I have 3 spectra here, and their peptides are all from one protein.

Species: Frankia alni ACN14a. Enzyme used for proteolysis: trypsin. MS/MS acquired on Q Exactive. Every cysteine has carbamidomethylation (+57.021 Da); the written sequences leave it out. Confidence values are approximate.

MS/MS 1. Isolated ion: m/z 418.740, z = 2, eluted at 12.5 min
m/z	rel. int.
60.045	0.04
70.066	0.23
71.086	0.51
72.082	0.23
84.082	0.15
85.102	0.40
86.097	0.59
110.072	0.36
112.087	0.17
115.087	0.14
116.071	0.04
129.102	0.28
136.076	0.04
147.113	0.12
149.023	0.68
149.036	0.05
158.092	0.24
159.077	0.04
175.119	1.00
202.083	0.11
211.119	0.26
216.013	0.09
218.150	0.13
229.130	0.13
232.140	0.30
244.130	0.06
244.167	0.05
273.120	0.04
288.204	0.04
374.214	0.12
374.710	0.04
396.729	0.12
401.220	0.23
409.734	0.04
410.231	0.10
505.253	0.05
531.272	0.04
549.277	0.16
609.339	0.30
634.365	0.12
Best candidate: ARGYTIR
Confidence in the match: 0.90
Other contenders: -
Marked peaks: {"y1": 175.119, "Imm-L/I": 86.097, "y5": 609.339, "b2-NH3": 211.119, "y1-NH3": 158.092, "Imm-R-NH3": 112.087, "b5": 549.277, "y6-H2O++": 374.214, "prec-NH3++": 410.231, "prec-H2O++": 409.734, "Imm-Y": 136.076, "y6-NH3++": 374.710, "b5-H2O": 531.272, "y2": 288.204}

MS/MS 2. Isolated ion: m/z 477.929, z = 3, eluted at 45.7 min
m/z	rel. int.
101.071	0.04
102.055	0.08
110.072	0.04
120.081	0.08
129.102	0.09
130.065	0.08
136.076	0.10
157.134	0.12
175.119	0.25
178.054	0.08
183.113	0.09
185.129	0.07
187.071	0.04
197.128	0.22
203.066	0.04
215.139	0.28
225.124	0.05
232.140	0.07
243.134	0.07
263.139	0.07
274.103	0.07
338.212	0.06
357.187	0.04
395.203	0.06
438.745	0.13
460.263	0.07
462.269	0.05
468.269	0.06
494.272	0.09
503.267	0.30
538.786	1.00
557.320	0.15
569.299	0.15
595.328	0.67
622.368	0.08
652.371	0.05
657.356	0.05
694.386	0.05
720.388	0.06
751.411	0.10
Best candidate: ELLAERYPWVR
Confidence in the match: 0.99
Other contenders: -
Marked peaks: {"y8++": 538.786, "y9++": 595.328, "y7++": 503.267, "a2": 215.139, "y1": 175.119, "y4": 557.320, "y6++": 438.745, "int LA-CO": 157.134, "Imm-Y": 136.076, "a1": 102.055, "int LA": 185.129, "b2": 243.134, "y3": 460.263, "y5": 720.388, "b6-H2O": 694.386, "b2-H2O": 225.124, "int AER": 357.187}

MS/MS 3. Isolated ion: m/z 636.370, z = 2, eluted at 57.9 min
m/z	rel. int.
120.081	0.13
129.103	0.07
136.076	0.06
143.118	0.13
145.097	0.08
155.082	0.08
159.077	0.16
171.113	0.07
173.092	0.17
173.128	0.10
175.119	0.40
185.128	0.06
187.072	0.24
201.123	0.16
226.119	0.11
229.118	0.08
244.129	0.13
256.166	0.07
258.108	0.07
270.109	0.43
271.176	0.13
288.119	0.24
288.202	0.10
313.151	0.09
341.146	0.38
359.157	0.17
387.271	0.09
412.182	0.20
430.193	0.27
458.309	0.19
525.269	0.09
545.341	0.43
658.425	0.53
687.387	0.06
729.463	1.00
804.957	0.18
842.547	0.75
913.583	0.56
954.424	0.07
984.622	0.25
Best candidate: DATAALALSAVLR
Confidence in the match: 0.99
Other contenders: -
Marked peaks: {"y7": 729.463, "y8": 842.547, "y9": 913.583, "y6": 658.425, "y5": 545.341, "b3-H2O": 270.109, "y1": 175.119, "b4-H2O": 341.146, "b5": 430.193, "y10": 984.622, "b2": 187.072, "b3": 288.119, "b5-H2O": 412.182, "y4": 458.309, "int AT": 173.092, "b4": 359.157, "a2": 159.077, "int LS": 201.123, "y2-NH3": 271.176, "int ATA": 244.129, "int AV-CO": 143.118, "int ATA-H2O": 226.119, "y2": 288.202, "int LS-CO": 173.128, "b6-H2O": 525.269, "y3": 387.271, "int AT-CO": 145.097, "int AT-H2O": 155.082, "int AV": 171.113, "int AAL": 256.166, "int AL": 185.128}

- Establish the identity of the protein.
  Glycosyl transferase (FRAAL1237, Q0RRC2).

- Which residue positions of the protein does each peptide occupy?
  ELLAERYPWVR (75-85), ARGYTIR (354-360), DATAALALSAVLR (397-409).

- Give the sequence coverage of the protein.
  31 of 479 residues (6%).